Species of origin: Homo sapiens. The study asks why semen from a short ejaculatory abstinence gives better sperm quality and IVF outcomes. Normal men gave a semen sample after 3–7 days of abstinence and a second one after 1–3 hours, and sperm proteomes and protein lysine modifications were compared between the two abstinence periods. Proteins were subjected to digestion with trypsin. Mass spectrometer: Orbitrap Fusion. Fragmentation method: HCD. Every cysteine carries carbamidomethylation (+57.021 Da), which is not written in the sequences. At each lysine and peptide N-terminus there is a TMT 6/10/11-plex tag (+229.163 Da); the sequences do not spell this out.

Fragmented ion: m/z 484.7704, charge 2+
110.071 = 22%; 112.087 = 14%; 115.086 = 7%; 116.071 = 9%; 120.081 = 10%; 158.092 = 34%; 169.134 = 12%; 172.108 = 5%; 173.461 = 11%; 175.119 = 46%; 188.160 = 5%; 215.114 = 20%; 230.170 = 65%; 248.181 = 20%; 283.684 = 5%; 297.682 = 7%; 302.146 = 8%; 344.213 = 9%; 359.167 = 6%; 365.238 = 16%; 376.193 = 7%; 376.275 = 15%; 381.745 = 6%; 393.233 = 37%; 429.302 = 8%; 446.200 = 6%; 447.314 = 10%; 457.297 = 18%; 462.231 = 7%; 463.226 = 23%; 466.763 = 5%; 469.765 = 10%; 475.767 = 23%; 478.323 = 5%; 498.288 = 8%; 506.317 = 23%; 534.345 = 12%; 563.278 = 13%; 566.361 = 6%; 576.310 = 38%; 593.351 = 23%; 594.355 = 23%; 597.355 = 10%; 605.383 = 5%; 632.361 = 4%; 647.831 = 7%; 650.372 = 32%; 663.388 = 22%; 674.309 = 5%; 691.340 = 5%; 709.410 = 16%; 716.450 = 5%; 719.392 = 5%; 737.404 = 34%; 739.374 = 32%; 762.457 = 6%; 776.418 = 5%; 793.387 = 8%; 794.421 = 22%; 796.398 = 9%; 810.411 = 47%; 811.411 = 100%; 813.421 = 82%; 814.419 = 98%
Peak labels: 112.087 is R-NH3 immonium, 158.092 is y1-NH3, 175.119 is y1, 215.114 is y2-NH3, 230.170 is intact tag, 302.146 is y3-NH3, 359.167 is y4-NH3, 365.238 is a1, 376.193 is y4, 393.233 is b1, 446.200 is y5-NH3, 463.226 is y5, 475.767 is precursor-H2O++, 478.323 is a2, 506.317 is b2, 576.310 is y6, 593.351 is b3, 632.361 is b4-H2O, 650.372 is b4, 709.410 is a5, 719.392 is b5-H2O, 737.404 is b5, 776.418 is b6-H2O, 794.421 is b6
Proposed sequence: YLSGSGR
How sure: secure, 99%
Other contenders: -
PTMs: only the fixed ones
Chemical formula: C39[13C]4H70N11[15N]O13
Source protein: Brefeldin A-inhibited guanine nucleotide-exchange protein 2 (ARFGEF2, Q9Y6D5)
Residues: 1013-1019
Protein's organism: Homo sapiens